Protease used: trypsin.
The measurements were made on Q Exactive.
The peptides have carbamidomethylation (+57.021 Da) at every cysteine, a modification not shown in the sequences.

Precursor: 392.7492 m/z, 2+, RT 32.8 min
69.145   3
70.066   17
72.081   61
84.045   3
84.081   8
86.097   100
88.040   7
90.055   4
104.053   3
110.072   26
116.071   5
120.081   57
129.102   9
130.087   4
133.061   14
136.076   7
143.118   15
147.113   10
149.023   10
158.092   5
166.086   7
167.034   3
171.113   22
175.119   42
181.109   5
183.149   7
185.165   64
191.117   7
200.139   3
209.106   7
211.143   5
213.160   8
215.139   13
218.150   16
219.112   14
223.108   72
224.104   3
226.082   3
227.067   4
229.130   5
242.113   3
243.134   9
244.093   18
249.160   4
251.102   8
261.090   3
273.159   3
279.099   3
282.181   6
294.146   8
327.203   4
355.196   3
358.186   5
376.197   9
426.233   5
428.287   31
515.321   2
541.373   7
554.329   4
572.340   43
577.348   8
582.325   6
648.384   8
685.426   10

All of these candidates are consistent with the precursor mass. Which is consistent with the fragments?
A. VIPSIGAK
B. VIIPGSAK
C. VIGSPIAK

C, peptide VIGSPIAK.

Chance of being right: 0.99
Fragment ions:
* 86.097 = immonium L/I
* 185.165 = a2
* 72.081 = immonium V
* 572.340 = y6
* 428.287 = y4
* 171.113 = int IG
* 70.066 = immonium P
* 218.150 = y2
* 143.118 = int IG-CO
* 685.426 = y7
* 147.113 = y1
* 129.102 = y1-H2O
* 84.081 = immonium K-NH3
* 213.160 = b2
* 183.149 = int PI-CO
* 282.181 = int PIA
* 211.143 = int PI
* 249.160 = y5-H2O^2
* 554.329 = y6-H2O
* 130.087 = y1-NH3
* 242.113 = int GSP
* 224.104 = int GSP-H2O
* 355.196 = int IGSP
* 200.139 = y2-H2O
* 515.321 = y5